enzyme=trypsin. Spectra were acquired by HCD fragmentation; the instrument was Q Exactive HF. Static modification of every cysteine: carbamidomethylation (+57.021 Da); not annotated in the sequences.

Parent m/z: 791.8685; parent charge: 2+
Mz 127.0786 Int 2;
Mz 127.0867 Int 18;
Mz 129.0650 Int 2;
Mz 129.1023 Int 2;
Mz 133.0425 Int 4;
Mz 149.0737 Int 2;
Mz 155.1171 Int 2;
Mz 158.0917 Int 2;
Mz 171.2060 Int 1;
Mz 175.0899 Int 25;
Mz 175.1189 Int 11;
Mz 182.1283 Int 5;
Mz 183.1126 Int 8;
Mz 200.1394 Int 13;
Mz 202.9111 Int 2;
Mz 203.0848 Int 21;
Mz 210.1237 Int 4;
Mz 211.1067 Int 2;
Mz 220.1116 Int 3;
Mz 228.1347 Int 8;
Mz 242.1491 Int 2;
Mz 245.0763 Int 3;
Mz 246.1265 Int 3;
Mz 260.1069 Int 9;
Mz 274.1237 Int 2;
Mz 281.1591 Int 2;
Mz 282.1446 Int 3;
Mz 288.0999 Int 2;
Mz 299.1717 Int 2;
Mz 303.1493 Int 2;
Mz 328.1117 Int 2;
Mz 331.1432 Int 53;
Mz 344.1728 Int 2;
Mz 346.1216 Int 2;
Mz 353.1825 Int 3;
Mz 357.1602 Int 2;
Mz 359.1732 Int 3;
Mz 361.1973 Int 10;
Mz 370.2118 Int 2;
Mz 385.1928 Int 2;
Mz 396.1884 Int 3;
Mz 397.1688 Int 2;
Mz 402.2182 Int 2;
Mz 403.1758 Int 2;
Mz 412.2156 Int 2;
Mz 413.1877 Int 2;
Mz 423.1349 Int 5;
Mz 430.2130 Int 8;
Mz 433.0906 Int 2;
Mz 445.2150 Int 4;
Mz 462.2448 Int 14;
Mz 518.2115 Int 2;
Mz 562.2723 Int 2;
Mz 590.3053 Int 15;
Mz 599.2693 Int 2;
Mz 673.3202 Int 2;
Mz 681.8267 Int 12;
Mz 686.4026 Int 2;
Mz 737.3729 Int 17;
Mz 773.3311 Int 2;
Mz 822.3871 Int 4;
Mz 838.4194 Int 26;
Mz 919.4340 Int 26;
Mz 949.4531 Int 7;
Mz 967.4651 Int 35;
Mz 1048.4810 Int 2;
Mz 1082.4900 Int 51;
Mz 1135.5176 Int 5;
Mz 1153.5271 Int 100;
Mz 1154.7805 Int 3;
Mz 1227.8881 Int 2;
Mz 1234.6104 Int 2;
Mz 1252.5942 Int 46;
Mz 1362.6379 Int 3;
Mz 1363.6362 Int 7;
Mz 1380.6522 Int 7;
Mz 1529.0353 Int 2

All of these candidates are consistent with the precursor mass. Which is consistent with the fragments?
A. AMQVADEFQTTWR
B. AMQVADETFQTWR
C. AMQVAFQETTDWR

It's B: AMQVADETFQTWR. The number of matched b and y ions is 12 for A, 14 for B and 9 for C.

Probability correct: 99%
Ion assignments: 175.1189 = y1, 361.1973 = y2, 462.2448 = y3, 590.3053 = y4, 737.3729 = y5, 838.4194 = y6, 967.4651 = y7, 1082.4900 = y8, 1153.5271 = y9, 1252.5942 = y10, 1380.6522 = y11, 203.0848 = b2, 331.1432 = b3, 430.2130 = b4, 158.0917 = y1-17, 344.1728 = y2-17, 445.2150 = y3-17, 949.4531 = y7-18, 1135.5176 = y9-18, 1362.6379 = y11-18, 1363.6362 = y11-17, 681.8267 = y11-18^2+, 413.1877 = b4-17, 175.0899 = a2, 303.1493 = a3, 402.2182 = a4, 200.1394 = int. QV-28, 228.1347 = int. QV, 245.0763 = int. DE, 260.1069 = int. MQ, 299.1717 = int. QVA, 328.1117 = int. DET-18, 346.1216 = int. DET, 359.1732 = int. MQV